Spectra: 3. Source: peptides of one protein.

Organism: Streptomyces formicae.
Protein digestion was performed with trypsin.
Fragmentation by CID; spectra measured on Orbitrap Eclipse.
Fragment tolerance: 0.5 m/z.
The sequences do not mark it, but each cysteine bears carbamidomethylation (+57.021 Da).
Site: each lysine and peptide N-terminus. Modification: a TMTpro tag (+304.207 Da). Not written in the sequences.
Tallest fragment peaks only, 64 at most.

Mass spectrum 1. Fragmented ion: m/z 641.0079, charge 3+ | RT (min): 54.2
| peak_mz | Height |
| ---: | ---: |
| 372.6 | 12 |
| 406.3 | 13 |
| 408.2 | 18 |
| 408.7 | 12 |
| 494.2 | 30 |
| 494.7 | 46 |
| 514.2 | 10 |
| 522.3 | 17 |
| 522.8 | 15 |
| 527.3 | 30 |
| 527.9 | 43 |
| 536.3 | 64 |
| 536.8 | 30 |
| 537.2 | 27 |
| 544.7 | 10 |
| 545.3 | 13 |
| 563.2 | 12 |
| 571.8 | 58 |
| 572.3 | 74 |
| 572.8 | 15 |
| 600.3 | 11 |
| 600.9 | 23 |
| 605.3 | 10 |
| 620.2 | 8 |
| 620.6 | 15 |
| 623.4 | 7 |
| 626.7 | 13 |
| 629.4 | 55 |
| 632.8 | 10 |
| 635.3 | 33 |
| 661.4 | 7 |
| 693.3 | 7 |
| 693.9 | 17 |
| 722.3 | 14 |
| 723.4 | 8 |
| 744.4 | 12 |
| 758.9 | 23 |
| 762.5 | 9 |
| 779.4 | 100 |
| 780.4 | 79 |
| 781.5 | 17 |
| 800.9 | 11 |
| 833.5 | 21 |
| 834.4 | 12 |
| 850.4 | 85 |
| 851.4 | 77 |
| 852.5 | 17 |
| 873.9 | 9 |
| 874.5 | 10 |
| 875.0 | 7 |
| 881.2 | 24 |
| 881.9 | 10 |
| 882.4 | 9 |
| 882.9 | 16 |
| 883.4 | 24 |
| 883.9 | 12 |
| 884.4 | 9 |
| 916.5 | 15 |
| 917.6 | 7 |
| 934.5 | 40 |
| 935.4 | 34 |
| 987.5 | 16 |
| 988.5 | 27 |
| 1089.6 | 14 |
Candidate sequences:
1. TPTGTATHAGGETLFR: 99%
Matched peaks: y4 = 536.3; y6 = 722.3; y7 = 779.4; y8 = 850.4; y9 = 987.5; y9++ = 494.7; y10++ = 545.3; y15++ = 758.9; b1 = 406.3; b4 = 661.4; b5 = 762.5; b6 = 833.5; b7 = 934.5; b9++ = 572.3; b10++ = 600.3; b12++ = 693.3; b14++ = 800.9; b15++ = 873.9; b7-H2O = 916.5; b8-H2O++ = 527.3; b13++ or b5-H2O = 744.4; prec-H2O+++ = 635.3; y6 iso1 = 723.4; b6 iso1 = 834.4; b7-H2O iso1 = 917.6

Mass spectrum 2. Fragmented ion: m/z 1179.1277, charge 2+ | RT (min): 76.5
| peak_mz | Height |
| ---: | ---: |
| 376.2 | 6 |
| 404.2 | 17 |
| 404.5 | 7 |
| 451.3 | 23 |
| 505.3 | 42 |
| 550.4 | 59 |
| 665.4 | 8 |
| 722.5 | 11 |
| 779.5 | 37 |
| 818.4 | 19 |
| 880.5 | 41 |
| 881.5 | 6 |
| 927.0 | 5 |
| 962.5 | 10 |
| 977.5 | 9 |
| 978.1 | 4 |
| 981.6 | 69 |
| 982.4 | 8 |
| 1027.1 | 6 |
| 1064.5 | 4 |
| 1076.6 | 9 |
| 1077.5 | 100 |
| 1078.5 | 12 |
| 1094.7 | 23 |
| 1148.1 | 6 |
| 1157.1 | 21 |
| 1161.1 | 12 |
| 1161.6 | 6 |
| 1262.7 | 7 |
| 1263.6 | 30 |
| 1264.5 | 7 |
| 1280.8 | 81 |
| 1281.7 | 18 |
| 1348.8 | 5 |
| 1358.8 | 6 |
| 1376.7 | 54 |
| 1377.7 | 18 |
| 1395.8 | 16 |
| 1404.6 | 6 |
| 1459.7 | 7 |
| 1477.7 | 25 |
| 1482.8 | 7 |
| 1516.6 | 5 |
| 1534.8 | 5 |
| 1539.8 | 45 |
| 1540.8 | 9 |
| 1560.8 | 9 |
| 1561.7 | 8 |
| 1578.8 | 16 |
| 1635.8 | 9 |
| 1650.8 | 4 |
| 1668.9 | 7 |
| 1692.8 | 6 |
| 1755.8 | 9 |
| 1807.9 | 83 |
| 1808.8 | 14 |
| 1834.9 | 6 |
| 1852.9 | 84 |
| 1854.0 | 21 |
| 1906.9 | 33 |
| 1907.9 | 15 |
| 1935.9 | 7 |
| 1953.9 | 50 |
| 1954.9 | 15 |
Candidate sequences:
1. VTPSEGSDWLTTGGDVK: 99%
Matched peaks: y1 = 451.3; y2 = 550.4; y3 = 665.4; y4 = 722.5; y5 = 779.5; y6 = 880.5; y7 = 981.6; y8 = 1094.7; y9 = 1280.8; y10 = 1395.8; y11 = 1482.8; y12 = 1539.8; y13 = 1668.9; y14 = 1755.8; y15 = 1852.9; y15++ = 927.0; y16 = 1953.9; y16++ = 977.5; b1 = 404.2; b2 = 505.3; b5 = 818.4; b7 = 962.5; b8 = 1077.5; b9 = 1263.6; b10 = 1376.7; b11 = 1477.7; b12 = 1578.8; b13 = 1635.8; b14 = 1692.8; b15 = 1807.9; b16 = 1906.9; y8-H2O = 1076.6; y9-H2O = 1262.7; y13-H2O = 1650.8; y15-H2O = 1834.9; y16-H2O = 1935.9; b10-H2O = 1358.8; b11-H2O = 1459.7; b12-H2O = 1560.8; a1 = 376.2; a10 = 1348.8; y6 iso1 = 881.5; y7 iso1 = 982.4; b8 iso1 = 1078.5; b9 iso1 = 1264.5; y9 iso1 = 1281.7; y12 iso1 = 1540.8; b12-H2O iso1 = 1561.7; b15 iso1 = 1808.8; y15 iso1 = 1854.0; b16 iso1 = 1907.9; y16 iso1 = 1954.9

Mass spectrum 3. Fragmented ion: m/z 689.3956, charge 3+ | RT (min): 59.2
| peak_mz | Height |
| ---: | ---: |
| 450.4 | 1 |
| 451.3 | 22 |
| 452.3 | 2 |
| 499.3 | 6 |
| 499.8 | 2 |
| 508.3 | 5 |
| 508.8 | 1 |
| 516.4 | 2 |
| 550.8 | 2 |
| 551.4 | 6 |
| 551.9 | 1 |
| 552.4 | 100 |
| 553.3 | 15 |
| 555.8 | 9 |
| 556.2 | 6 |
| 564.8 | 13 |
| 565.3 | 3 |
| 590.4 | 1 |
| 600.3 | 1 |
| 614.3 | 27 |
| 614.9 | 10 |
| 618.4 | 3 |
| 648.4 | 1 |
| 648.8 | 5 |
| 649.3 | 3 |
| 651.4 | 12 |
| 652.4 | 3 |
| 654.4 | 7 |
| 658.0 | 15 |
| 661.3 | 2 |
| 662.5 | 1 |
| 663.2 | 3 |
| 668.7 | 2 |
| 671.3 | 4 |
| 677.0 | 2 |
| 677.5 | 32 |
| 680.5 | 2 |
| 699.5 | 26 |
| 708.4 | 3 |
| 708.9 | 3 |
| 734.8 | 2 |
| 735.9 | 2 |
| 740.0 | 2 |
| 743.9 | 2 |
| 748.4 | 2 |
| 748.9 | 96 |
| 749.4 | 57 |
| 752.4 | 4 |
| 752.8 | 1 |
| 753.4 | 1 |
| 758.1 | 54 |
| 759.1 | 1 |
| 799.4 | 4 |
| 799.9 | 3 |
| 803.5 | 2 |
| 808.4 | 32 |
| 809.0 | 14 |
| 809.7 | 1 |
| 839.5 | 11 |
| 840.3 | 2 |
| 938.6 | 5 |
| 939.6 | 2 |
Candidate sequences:
1. HAGDATGTIVSTVTK: 99%
Matched peaks: y1 = 451.3; y2 = 552.4; y3 = 651.4; y5 = 839.5; y6 = 938.6; y12++ = 748.9; b8++ = 508.3; b9++ = 564.8; b10++ = 614.3; b11++ = 658.0; b12++ = 708.4; b13++ = 758.1; b14++ = 808.4; b9-H2O++ = 555.8; b12-H2O++ = 699.5; y1 iso1 = 452.3; y2 iso1 = 553.3; y3 iso1 = 652.4; y5 iso1 = 840.3; y6 iso1 = 939.6

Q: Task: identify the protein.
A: Choice-of-anchor A family protein (KY5_0764, A0A291Q2F1).

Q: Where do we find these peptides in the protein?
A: VTPSEGSDWLTTGGDVK (135-151), HAGDATGTIVSTVTK (167-181), TPTGTATHAGGETLFR (214-229).

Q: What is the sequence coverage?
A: Of the 828 residues in the protein, the peptides cover 48, or 6%.